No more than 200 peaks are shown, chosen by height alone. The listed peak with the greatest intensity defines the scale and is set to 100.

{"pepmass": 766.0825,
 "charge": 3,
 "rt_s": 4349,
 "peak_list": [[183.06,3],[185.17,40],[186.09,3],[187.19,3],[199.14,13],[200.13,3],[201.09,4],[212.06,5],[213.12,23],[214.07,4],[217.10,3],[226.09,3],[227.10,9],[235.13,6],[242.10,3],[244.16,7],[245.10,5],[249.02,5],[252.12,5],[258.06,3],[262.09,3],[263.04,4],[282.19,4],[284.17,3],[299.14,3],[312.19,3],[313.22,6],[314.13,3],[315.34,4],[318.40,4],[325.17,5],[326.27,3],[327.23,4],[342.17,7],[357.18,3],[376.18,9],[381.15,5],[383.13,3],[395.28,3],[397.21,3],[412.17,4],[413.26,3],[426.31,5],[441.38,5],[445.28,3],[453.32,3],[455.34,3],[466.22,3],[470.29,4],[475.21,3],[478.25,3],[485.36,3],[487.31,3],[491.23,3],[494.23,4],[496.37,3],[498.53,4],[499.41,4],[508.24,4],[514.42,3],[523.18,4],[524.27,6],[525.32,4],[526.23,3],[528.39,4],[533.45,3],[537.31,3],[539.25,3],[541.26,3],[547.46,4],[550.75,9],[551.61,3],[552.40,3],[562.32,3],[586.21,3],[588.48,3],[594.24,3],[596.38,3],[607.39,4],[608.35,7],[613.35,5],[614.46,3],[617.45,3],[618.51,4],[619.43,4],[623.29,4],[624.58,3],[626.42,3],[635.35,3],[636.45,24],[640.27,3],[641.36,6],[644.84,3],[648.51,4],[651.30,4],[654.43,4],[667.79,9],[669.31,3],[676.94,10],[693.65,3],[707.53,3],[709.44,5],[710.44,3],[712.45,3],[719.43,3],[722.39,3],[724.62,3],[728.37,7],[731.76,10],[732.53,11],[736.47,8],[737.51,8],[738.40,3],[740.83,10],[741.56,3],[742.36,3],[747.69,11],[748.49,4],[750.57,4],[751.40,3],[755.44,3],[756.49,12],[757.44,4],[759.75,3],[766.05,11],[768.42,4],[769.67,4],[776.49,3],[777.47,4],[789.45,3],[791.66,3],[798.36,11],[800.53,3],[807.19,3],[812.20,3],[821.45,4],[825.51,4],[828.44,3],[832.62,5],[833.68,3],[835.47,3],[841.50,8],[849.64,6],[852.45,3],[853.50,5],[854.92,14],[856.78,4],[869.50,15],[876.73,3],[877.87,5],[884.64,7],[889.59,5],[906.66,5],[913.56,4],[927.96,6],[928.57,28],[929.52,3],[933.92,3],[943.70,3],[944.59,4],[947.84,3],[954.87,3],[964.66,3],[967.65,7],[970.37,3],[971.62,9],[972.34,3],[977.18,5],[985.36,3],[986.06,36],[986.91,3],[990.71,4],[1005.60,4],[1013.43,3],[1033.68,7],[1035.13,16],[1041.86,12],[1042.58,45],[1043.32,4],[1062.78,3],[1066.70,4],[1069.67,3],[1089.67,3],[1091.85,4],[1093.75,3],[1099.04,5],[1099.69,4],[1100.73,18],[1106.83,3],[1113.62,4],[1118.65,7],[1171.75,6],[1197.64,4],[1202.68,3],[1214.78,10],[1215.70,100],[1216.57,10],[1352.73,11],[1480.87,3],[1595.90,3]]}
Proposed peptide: VLLDFLDQHPFSFTPLIQR[+10.0083]
Confidence in the match: 99%
Elemental formula: C103[13C]6H164N22[15N]4O28 | Precursor mass error: -1.5 ppm | Intensity explained: 36% | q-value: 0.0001 | Source protein: Importin-11 (IPO11, Q9UI26) | Taxon: Homo sapiens | Residues whose order the peaks leave open: V1-L2, F13-T14, P15-L16
Peak labels: 1215.70 (y(10)) | 1042.58 (y(17)^2+) | 185.17 (y(1)) | 986.06 (y(16)^2+) | 928.57 (y(15)^2+) | 636.45 (y(5)) | 213.12 (b(2)) | 854.92 (y(14)^2+) | 798.36 (y(13)^2+) | 1352.73 (y(11)) | 1216.57 (y(10) 13C) | 740.83 (y(12)^2+) | 676.94 (y(11)^2+) | 550.75 (y(9)-H2O^2+) | 971.62 (y(8)) | 667.79 (y(11)-H2O^2+) | 884.64 (y(7)) | 1118.65 (y(9)) | 313.22 (y(2)) | 426.31 (y(3)) | 441.38 (b(4)) | 944.59 (b(8)) | 1480.87 (y(12)) | 1595.90 (y(13))

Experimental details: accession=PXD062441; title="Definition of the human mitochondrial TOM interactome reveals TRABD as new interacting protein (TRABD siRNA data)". Sample species: Homo sapiens. Recorded for this sample: strain: HEK293 Flp-In T-REx; material: whole cell lysate; medium: SILAC DMEM high glucose with 10% dialyzed FBS; time: 72 h after siRNA transfection; silac mix: TRABD siRNA versus non-targeting siRNA. Proteins were subjected to digestion with trypsin. Measured on Orbitrap Ascend (HCD). Fragment tolerance: 0.5 m/z.